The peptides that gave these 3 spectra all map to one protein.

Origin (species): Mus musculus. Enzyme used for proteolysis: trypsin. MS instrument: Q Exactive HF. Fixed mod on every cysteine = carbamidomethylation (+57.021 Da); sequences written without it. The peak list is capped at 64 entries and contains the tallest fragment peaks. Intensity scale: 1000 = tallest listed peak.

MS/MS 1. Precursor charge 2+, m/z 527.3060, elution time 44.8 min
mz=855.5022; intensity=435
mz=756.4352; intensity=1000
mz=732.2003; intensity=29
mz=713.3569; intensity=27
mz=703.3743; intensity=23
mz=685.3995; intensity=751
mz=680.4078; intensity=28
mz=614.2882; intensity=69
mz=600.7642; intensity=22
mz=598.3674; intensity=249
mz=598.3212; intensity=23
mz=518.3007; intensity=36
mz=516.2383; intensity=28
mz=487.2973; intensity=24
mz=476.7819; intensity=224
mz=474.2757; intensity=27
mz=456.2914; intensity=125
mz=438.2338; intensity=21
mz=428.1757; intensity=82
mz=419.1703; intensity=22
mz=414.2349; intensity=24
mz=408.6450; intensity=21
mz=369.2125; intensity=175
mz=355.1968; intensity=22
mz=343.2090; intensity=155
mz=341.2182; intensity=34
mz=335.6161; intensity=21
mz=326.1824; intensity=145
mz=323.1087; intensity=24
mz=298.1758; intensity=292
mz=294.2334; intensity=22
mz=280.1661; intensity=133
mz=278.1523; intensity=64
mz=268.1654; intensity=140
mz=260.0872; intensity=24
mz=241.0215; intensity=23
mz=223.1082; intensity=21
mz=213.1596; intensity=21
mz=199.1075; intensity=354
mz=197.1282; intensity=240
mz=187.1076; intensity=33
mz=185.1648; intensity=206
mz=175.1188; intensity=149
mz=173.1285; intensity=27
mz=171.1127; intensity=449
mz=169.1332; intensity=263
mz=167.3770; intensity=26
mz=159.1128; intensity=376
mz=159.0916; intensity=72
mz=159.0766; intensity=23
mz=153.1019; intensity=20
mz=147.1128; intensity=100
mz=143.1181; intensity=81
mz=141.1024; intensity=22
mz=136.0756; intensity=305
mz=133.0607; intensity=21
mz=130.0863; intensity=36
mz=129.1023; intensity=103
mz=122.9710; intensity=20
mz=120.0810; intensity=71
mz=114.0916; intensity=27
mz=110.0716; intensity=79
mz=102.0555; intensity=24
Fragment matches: y1 at 175.1188, y3 at 343.2090, y4 at 456.2914, y6 at 598.3674, y7 at 685.3995, y8 at 756.4352, y9 at 855.5022, y10++ at 476.7819, b2 at 199.1075, b3 at 298.1758, b4 at 369.2125, b7 at 598.3212, y3-NH3 at 326.1824, b3-H2O at 280.1661, b5-H2O at 438.2338, a2 at 171.1127, a4 at 341.2182, precursor-H2O++ at 518.3007, internal AS at 159.0766, internal PV-CO at 169.1332, internal PV at 197.1282, internal PVA at 268.1654, internal PVAS at 355.1968
Best candidate: TPVASAALPAR
Probability correct: 0.99
Runners-up: none
Another precursor seems to contribute: ARQEEVYSELQAR (3+, m/z 526.93): y4 at 487.2973, b5 at 614.2882, y6 at 703.3743, b6 at 713.3569

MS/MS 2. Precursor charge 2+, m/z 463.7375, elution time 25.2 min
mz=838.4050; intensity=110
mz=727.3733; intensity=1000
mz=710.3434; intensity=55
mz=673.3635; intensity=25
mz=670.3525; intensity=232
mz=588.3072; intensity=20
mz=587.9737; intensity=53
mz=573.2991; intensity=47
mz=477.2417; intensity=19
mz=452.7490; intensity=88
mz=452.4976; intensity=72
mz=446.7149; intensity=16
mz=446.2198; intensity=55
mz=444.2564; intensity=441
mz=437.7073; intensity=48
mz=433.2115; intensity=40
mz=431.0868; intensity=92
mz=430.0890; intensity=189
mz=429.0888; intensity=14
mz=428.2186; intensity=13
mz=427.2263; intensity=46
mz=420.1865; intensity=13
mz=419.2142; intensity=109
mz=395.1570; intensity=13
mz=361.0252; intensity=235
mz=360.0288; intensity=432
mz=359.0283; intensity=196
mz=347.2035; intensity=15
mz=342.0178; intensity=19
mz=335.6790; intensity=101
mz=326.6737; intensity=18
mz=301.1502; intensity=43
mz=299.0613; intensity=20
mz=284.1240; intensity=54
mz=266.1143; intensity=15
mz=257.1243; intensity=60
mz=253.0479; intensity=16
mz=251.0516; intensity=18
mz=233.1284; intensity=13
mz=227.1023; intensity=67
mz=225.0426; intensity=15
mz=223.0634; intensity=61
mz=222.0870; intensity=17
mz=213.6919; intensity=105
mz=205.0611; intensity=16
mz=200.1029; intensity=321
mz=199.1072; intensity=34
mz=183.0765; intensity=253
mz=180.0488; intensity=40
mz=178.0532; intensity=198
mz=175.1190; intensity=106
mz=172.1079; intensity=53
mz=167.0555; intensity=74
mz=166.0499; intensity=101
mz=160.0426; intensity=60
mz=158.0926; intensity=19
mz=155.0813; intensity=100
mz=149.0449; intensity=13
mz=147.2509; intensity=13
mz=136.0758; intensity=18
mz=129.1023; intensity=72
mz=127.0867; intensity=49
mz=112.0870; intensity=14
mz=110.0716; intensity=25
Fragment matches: y1 at 175.1190, y3 at 347.2035, y4 at 444.2564, y5 at 573.2991, y6 at 670.3525, y6++ at 335.6790, y7 at 727.3733, y8++ at 428.2186, b2 at 200.1029, b3 at 257.1243, y1-NH3 at 158.0926, y4-NH3 at 427.2263, y6-H2O++ at 326.6737, y7-NH3 at 710.3434, y8-NH3 at 838.4050, y8-H2O++ at 419.2142, b2-NH3 at 183.0765, a2 at 172.1079, internal GP-CO at 127.0867, internal GP at 155.0813, internal PT at 199.1072, internal PE at 227.1023, internal GPE-H2O at 266.1143, internal GPE at 284.1240, R-NH3 immonium at 112.0870
Best candidate: AQGPEPTAR
Probability correct: 0.99
Runners-up: none

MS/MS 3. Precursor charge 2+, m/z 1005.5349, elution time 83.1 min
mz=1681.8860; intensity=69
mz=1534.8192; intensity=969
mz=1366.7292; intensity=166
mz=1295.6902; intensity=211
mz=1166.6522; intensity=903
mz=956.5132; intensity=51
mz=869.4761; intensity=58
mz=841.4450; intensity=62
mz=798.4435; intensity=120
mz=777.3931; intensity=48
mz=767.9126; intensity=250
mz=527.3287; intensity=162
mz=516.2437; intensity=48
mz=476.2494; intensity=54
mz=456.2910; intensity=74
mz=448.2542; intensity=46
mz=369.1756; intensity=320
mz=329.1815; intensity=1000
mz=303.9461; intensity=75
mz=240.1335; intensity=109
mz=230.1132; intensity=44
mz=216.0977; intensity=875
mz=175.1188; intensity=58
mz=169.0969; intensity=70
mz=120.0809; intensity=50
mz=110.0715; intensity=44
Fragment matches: y1 at 175.1188, y4 at 456.2910, y5 at 527.3287, y8 at 798.4435, y9 at 869.4761, y10 at 956.5132, y12 at 1166.6522, y13 at 1295.6902, y14 at 1366.7292, y16 at 1534.8192, y16++ at 767.9126, y17 at 1681.8860, y17++ at 841.4450, b2 at 216.0977, b3 at 329.1815, b4 at 476.2494, a4 at 448.2542, internal PA at 169.0969, internal SAA at 230.1132, internal PAA at 240.1335, internal PAAE at 369.1756, F immonium at 120.0809
Best candidate: SQLFPAAEPLSAAAEAPLAR
Probability correct: 0.99
Runners-up: none

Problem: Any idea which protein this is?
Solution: Codanin-1 (Cdan1, Q8CC12).

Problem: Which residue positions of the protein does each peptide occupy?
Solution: TPVASAALPAR (74-84), SQLFPAAEPLSAAAEAPLAR (97-116), AQGPEPTAR (1004-1012).

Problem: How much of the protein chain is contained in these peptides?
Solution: Covered: 40 of 1239 residues = 3%.